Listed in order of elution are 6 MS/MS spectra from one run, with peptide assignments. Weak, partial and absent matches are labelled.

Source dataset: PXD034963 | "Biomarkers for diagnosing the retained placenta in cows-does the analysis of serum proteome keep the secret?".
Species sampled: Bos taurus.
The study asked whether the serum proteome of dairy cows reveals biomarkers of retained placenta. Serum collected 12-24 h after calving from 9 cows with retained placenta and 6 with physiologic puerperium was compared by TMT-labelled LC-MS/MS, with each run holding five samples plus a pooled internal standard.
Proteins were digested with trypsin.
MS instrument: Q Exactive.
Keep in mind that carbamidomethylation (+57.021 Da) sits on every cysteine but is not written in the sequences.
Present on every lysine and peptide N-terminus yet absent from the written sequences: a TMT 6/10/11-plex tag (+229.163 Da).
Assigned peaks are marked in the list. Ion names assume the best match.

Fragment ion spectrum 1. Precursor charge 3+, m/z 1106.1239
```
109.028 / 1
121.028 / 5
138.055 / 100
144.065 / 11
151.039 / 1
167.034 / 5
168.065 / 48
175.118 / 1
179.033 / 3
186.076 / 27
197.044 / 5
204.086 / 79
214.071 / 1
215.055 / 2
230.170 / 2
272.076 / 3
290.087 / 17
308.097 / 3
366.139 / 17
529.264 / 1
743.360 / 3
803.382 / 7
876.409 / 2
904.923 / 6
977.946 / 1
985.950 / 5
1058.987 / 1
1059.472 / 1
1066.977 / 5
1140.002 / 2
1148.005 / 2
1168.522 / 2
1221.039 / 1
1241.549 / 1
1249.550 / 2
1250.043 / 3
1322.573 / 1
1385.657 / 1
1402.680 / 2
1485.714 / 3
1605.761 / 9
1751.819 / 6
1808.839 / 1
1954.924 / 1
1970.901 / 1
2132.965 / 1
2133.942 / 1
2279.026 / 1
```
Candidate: no confident match

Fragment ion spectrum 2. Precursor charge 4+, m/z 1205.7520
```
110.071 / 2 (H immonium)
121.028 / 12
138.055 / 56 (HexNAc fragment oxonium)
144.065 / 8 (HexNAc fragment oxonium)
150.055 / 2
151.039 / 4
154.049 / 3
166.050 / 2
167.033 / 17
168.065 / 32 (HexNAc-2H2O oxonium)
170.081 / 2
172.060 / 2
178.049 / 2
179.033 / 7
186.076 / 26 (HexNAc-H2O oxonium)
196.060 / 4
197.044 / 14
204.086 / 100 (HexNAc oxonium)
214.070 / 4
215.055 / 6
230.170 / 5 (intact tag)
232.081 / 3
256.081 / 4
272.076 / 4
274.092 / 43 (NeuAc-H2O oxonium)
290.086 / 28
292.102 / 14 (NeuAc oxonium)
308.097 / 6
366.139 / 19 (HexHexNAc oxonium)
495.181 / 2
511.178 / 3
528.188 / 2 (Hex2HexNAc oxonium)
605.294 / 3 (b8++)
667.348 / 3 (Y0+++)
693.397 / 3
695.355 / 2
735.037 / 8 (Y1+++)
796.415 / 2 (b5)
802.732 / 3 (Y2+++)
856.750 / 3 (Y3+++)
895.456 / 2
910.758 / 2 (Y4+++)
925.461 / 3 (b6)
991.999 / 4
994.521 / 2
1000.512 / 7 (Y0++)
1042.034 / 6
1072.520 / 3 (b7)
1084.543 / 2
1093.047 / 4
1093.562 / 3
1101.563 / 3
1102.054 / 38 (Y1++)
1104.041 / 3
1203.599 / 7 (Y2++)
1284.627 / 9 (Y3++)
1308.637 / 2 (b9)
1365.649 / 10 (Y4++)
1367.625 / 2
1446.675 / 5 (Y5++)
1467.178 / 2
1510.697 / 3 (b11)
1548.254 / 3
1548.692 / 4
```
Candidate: HTEQAEFHVSDNK, glycosylated (about 2820 Da of glycan, composition uncertain)
Estimated probability: 90%

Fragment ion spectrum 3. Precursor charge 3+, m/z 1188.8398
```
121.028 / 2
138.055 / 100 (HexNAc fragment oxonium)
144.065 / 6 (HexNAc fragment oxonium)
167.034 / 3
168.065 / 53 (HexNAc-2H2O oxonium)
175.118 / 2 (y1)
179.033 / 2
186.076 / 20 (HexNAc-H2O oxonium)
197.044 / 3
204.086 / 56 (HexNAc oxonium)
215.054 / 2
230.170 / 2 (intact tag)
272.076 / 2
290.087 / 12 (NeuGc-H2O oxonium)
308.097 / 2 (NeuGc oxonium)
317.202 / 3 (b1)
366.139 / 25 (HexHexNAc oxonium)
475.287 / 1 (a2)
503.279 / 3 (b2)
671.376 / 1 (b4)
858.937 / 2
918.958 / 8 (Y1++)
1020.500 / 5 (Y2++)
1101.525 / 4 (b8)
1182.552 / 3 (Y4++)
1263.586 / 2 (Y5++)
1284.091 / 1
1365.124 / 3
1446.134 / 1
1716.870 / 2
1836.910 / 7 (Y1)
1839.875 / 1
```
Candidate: SWPAVGN[Glycan:HexNAc4Hex5NeuGc1]CSSAIR at M+1
Estimated probability: 90%
Elemental formula: C140[13C]4H232N25[15N]O75S
Monoisotopic mass: 3562.4965 Da

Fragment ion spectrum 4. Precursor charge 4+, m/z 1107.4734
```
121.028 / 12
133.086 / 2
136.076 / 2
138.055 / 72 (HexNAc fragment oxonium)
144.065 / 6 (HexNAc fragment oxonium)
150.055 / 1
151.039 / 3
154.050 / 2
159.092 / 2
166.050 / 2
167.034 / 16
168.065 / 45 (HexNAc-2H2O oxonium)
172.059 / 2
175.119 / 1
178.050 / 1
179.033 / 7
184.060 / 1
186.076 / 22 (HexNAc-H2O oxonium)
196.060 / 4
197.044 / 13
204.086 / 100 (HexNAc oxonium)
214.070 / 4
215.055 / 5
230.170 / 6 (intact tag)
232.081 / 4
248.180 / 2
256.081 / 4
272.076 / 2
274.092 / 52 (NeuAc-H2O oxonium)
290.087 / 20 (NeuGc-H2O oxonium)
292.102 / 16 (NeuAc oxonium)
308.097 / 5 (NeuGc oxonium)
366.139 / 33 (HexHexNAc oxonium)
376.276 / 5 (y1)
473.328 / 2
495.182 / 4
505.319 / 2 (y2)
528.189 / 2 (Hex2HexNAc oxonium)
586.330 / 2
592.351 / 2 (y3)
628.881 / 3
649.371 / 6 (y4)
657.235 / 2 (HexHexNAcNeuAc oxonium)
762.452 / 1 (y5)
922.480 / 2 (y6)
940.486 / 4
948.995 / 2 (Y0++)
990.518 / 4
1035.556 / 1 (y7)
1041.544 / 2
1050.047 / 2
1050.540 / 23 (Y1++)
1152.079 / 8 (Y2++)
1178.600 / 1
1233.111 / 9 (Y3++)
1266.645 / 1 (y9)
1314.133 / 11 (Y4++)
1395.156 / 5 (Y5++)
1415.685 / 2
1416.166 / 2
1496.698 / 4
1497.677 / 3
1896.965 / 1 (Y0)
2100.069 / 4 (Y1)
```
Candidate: N[Glycan:HexNAc4Hex5NeuAc1NeuGc2]SSLCALCIGSEK at M+2
Estimated probability: 90%
Elemental formula: C168[13C]8H292N26[15N]2O97S2
Monoisotopic mass: 4423.8428 Da

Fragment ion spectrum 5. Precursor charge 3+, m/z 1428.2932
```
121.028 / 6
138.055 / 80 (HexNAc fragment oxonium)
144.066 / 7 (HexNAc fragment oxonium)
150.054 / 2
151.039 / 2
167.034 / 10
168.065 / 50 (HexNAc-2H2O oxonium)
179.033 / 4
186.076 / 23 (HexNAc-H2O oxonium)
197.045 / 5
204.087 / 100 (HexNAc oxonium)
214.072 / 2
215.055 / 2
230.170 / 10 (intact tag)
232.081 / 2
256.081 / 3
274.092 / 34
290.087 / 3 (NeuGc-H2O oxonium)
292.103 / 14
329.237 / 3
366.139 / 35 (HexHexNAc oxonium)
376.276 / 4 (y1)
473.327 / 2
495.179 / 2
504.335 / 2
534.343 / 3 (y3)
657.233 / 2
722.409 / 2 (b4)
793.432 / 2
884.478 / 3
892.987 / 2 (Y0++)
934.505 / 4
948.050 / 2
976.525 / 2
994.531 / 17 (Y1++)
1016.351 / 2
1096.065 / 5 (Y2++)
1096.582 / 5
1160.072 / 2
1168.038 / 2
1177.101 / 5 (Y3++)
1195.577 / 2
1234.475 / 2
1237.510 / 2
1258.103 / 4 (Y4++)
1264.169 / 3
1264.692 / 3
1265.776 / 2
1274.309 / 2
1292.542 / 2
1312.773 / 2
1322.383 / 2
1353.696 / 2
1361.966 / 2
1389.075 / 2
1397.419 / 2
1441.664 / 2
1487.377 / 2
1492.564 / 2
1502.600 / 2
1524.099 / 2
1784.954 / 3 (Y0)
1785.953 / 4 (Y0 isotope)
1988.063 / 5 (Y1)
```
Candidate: TFMLAASWNGTK plus an N-glycan near 2498 Da; its composition is open
Estimated probability: 90%

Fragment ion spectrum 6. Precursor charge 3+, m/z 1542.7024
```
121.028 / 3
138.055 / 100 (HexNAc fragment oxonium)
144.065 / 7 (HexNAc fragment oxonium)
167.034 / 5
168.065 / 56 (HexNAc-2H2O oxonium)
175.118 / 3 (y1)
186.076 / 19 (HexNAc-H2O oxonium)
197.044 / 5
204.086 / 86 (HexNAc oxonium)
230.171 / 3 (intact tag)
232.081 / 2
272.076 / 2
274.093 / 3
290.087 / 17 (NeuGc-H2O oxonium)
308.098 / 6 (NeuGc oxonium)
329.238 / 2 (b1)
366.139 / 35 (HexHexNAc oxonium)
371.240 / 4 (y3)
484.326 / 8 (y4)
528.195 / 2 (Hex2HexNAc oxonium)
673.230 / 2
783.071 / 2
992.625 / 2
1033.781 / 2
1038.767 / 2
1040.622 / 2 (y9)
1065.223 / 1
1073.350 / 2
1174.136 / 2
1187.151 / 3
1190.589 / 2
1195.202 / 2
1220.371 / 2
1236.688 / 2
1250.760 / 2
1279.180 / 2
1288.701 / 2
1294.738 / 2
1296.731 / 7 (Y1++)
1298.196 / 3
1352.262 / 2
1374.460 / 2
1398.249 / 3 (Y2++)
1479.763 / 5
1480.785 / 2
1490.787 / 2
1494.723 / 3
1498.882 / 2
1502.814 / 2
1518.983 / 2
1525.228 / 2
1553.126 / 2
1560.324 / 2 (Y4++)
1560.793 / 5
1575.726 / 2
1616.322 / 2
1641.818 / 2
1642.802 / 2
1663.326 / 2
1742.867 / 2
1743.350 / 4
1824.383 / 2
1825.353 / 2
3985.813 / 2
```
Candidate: VTN[Glycan:HexNAc4Hex5NeuGc2]ETLTLTFTVLQDIPVR
Estimated probability: 90%
Elemental formula: C189[13C]4H318N31[15N]O96
Monoisotopic mass: 4625.1090 Da